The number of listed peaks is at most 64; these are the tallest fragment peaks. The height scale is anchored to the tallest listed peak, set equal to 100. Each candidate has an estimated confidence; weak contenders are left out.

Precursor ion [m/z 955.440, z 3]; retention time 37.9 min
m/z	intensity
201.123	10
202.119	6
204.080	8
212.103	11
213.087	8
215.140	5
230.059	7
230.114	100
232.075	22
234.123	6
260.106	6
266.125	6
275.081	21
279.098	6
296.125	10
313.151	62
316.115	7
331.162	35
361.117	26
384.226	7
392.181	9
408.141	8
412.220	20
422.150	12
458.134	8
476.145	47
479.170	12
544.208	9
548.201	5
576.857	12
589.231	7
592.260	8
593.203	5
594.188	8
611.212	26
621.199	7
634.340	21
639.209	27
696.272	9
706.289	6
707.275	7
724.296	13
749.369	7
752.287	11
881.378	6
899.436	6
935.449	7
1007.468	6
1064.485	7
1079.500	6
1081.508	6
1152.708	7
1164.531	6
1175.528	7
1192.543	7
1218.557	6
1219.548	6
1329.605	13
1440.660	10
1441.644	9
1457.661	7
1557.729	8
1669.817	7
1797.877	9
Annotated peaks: y6 634.340 | y7 +D 749.369 | y8 +W 935.449 | y9 +E 1064.485 | y10 +Q 1192.543 | y11 +H 1329.605 | y12 +Q 1457.661 | y14 +LV 1669.817 | y16 +GA 1797.877 | y16²⁺ 899.436 | y18²⁺ +TD 1007.468 | b2 +TQ 230.114 | b3 +T 331.162 | y2-H2O 215.140 | y10-NH3 1175.528 | y12-NH3 1440.660 | b2-H2O 212.103 | b2-NH3 213.087 | b3-H2O 313.151 | b4-H2O 412.220 | a2 202.119 | internal TV 201.123 | internal VC(cam) 260.106 | internal QH 266.125 | internal C(cam)N 275.081 | internal C(cam)NF 422.150
Putative IDs:
  TQTVC(cam)NFTDGALVQHQEWDGKESTI: 99%
Molecular formula: C122H186N34O44S
Share of listed intensity explained: 51%
Precursor neutral mass: 2863.298 Da

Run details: The sample was prepared from Homo sapiens. The data were collected using HCD fragmentation.